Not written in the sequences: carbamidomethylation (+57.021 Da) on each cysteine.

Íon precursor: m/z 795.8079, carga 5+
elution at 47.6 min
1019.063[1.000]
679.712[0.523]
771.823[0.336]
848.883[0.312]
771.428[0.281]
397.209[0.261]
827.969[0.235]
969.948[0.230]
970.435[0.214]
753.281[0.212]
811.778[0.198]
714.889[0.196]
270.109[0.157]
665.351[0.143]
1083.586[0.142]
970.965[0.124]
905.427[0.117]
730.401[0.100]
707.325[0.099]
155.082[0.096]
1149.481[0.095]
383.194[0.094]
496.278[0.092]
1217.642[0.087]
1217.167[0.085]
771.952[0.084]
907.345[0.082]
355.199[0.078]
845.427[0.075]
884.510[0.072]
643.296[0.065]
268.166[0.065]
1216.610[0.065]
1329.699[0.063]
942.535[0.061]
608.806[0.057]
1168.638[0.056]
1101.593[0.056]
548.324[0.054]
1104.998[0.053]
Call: DGQKITFHGEGDQEPGLEPGDIIIVLDQKDHAVFTR (fairly confident)
Molecular formula: C175H272N48O58; Calculated monoisotopic mass: 3973.9810 Da; Precursor error: +5.6 ppm; Explained intensity: 77%; Protein: DnaJ homolog subfamily A member 1 (DNAJA1, P31689); Protein positions: 218-253; Species: Homo sapiens; Measured neutral mass: 3974.003 Da; Order not shown by the fragments: D1-D12, P19-D21, Q28-K29, H31-R36
Fragment ions: 155.082 -> internal PG; 268.166 -> internal PGL; 270.109 -> internal PGD; 383.194 -> internal PGDI; 397.209 -> internal EPGL; 496.278 -> internal PGDII; 608.806 -> y10++; 643.296 -> b12++; 665.351 -> y11++; 679.712 -> y18+++; 707.325 -> b13++; 714.889 -> y12++; 730.401 -> y6+; 771.428 -> y13++; 811.778 -> y22+++; 827.969 -> y14++; 845.427 -> y7+; 848.883 -> b16++; 884.510 -> y15++; 905.427 -> b17++; 969.948 -> b18++; 1019.063 -> y18++; 1083.586 -> y19++; 1101.593 -> y9+; 1168.638 -> y21++; 1216.610 -> y10+; 1217.167 -> y22++; 1329.699 -> y11+

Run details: Material from Homo sapiens was analysed. For digestion, trypsin was used. Fragmentation = HCD.